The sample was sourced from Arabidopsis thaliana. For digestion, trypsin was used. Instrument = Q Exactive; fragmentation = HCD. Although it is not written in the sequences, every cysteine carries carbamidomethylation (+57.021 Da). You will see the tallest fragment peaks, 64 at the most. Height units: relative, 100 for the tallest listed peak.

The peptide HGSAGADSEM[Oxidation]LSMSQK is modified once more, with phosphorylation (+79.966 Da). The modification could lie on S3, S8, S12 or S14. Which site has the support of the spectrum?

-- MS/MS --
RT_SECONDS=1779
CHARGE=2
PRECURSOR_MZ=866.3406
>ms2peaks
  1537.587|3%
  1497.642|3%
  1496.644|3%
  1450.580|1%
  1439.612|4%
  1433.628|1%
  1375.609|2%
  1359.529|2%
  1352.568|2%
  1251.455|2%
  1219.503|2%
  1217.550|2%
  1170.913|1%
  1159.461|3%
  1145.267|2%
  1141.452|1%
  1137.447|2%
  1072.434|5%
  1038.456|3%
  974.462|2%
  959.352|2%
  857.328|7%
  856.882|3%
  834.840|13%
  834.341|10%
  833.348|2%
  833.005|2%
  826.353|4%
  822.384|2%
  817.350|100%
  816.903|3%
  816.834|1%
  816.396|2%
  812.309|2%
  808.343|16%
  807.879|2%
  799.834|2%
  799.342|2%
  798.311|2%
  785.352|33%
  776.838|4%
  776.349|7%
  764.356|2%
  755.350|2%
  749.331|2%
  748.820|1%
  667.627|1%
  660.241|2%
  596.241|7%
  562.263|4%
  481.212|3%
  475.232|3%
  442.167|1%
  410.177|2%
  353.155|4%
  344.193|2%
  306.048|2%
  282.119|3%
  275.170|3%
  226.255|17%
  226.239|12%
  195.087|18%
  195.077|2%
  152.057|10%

Site assignment: S14 (HGSAGADSEM[Oxidation]LSMS[Phospho]QK). A fit to y3 at 442.167 and b12 at 1159.461 is obtained with S14 and not with S12. On the basis of b9 at 812.309, b11 at 1072.434 and b12 at 1159.461, the site that fits is S14, not S8. On the basis of b4 at 353.155, b7 at 596.241 and b11 at 1072.434, the site that fits is S14, not S3.

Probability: 0.99
Assigned peaks: 275.170 = y2; 442.167 = y3; 660.241 = y5; 1251.455 = y10; 1537.587 = y14; 195.087 = b2; 282.119 = b3; 353.155 = b4; 410.177 = b5; 481.212 = b6; 596.241 = b7; 812.309 = b9; 959.352 = b10; 1072.434 = b11; 1159.461 = b12; 344.193 = y3-H3PO4; 475.232 = y4-H3PO4; 562.263 = y5-H3PO4; 822.384 = y7-H3PO4; 1038.456 = y9-H3PO4; 1352.568 = y13-H3PO4; 1439.612 = y14-H3PO4; 1496.644 = y15-H3PO4; 748.820 = y15-H3PO4++; 1141.452 = b12-H2O; 1359.529 = b14-H3PO4; 817.350 = precursor-H3PO4++; 834.341 = precursor-CH4SO++; 857.328 = precursor-H2O++; 834.840 = precursor-CH4SO++ isotope; 1497.642 = y15-H3PO4 isotope